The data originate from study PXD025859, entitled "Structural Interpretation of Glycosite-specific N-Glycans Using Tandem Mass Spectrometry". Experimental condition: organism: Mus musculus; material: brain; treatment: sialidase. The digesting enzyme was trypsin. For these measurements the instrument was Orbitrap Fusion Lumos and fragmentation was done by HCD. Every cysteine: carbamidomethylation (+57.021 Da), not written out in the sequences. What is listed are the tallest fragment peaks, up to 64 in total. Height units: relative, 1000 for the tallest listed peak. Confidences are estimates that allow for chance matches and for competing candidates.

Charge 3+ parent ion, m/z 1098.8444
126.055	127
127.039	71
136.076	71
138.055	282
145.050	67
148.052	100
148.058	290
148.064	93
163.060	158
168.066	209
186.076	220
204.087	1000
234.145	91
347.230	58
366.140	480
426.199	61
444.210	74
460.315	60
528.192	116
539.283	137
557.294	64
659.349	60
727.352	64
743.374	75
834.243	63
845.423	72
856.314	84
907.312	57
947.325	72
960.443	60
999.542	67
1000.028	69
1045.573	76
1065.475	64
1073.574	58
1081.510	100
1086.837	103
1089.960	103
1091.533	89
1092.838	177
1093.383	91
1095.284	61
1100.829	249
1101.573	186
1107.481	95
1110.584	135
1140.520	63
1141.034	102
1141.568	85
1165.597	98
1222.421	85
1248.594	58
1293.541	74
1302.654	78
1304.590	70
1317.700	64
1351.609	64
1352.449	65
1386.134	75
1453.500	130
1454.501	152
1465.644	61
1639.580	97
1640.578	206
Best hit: EAESCDCLQGFQ[Ammonia-loss]LTHSLGGGTGSGMGTLLISK
How sure: 15%
Competing matches: EAESCDCLQGFQ[Ammonia-loss]LTHSLGGGTGSGMGTLLLSK (confidence 15%); something else (confidence 70%)
The sequence fits with Ile and with Leu.
Identified fragments (best match): y2 = 234.15, y3 = 347.23, y4 = 460.32, y15-H2O^2 = 659.35, b7-H2O = 834.24, b8-H2O = 947.33, y11-H2O = 1045.57, precursor-H2O^3 = 1092.84, y23^2 = 1101.57, y24^2 = 1165.60, y15-H2O = 1317.70, b29-H2O^2 = 1465.64